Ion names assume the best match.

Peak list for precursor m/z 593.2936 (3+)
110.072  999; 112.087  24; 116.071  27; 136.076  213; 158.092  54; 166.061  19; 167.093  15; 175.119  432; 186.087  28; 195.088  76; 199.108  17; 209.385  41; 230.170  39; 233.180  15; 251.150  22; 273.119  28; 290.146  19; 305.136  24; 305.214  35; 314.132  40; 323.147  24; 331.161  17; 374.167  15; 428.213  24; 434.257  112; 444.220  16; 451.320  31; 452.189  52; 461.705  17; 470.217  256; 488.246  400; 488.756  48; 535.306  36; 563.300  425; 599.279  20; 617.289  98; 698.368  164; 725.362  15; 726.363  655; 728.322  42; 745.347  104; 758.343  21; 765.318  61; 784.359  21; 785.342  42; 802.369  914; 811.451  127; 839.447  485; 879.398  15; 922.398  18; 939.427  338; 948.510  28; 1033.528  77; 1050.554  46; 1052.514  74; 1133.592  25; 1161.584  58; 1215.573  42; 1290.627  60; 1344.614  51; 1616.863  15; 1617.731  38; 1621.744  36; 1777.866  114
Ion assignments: y1 +R 175.119, y2 +D 290.146, y4 +PT 488.246, y5 +E 617.289, y6 +Q 745.347, y7 +G 802.369, y8 +H 939.427, y8++ 470.217, y9 +L 1052.514, y10 +Y 1215.573, y11 +E 1344.614, b1 +[+304.2071]-E 434.257, b2 +E 563.300, b3 +Y 726.363, b4 +L 839.447, b5++ +H 488.756, b6 +G 1033.528, b7 +Q 1161.584, b8 +E 1290.627, y1-NH3 158.092, y2-NH3 273.119, y3-NH3 374.167, y5-H2O 599.279, y6-NH3 728.322, y7-H2O 784.359, y7-NH3 785.342, y8-NH3 922.398, y8-NH3++ 461.705, a2 535.306, a3 698.368, a4 811.451, a7 1133.592, p 1777.866, HG-CO internal 167.093, GQ internal 186.087, HG internal 195.088, PT internal 199.108, LH internal 251.150, PTD internal 314.132, HGQ internal 323.147, HGQE internal 452.189, Imm-H 110.072, Imm-R-NH3 112.087, Imm-Y 136.076, intact tag 305.214
Candidate sequences:
#1 [+304.2071]-EEYLHGQEPTDR: 99%
Formula: C70[13C]7H117N19[15N]2O27
Mass error: -0.8 ppm
Explained intensity: 93%
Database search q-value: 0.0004
Protein: Large proline-rich protein BAG6-like (LOC103054836, A0A9F2R6D2)
Protein positions: 228-239
Observed mass: 1776.859 Da
Residues whose order the peaks leave open: P9-T10

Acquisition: Organism of origin: Python bivittatus. Sample details: material: heart ventricle tissue; mixed: pooled feeding timepoints (TMT multiplex). The enzyme used for digestion was trypsin. Data were collected on Q Exactive HF-X. Where isotope peaks gave a fragment's charge, it was converted to its singly charged m/z.